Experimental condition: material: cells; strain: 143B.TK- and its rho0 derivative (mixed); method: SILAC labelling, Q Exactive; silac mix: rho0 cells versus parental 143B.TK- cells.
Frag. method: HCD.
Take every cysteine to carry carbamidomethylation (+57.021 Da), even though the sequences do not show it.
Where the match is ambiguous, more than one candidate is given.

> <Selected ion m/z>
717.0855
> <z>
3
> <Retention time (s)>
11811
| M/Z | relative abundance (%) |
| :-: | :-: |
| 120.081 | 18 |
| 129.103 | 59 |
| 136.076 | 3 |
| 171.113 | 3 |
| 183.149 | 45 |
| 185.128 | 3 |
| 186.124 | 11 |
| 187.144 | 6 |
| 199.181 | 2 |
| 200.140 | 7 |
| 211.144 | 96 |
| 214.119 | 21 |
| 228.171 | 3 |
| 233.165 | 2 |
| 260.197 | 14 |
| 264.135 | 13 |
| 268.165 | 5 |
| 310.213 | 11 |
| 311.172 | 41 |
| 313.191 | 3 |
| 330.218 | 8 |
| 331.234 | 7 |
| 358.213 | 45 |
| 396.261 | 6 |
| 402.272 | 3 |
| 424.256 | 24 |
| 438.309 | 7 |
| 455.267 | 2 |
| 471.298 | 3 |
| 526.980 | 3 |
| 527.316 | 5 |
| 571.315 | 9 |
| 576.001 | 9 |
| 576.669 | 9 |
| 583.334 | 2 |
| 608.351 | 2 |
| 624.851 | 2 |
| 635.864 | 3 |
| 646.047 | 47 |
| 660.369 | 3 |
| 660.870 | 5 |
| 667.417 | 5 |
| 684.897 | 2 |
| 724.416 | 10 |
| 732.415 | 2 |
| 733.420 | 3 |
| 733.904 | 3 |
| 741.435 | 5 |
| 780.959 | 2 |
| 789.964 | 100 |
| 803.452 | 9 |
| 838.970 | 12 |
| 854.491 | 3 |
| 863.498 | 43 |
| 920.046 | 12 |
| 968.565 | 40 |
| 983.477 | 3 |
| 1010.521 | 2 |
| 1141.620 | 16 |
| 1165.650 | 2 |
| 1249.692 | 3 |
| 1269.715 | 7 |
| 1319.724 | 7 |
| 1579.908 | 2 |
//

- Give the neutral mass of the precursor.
  With 1.00728 as the proton mass, (m/z − 1.00728) × 3 = 2148.235 Da.

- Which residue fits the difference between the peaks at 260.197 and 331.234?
  The gap equals 71.037 and corresponds to alanine (A), which has a residue mass of 71.037.

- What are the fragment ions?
  y(2) at 260.197; y(3) at 331.234; y(4) at 402.272; y(10) at 1141.620; y(11) at 1269.715; y(12)^2 at 684.897; y(13)^2 at 741.435; y(14)^2 at 789.964; y(15)^2 at 863.498; y(16)^2 at 920.046; y(17)^2 at 968.565; y(17)^3 at 646.047; b(2) at 214.119; b(3) at 311.172; b(4) at 424.256; a(2) at 186.124; a(4) at 396.261; int. LP-28 at 183.149; int. AK at 200.140; int. LP at 211.144; int. VK at 228.171; int. PLV at 310.213; int. PLF at 358.213; int. PLVK at 438.309; int. PLFP at 455.267; int. LPLF at 471.298; int. PLFPLV at 667.417; Imm-F at 120.081

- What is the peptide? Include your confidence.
  [Carbamyl]-GLPLFPLVKPHINFMAAKL
Reliability: 99%
Competing matches: none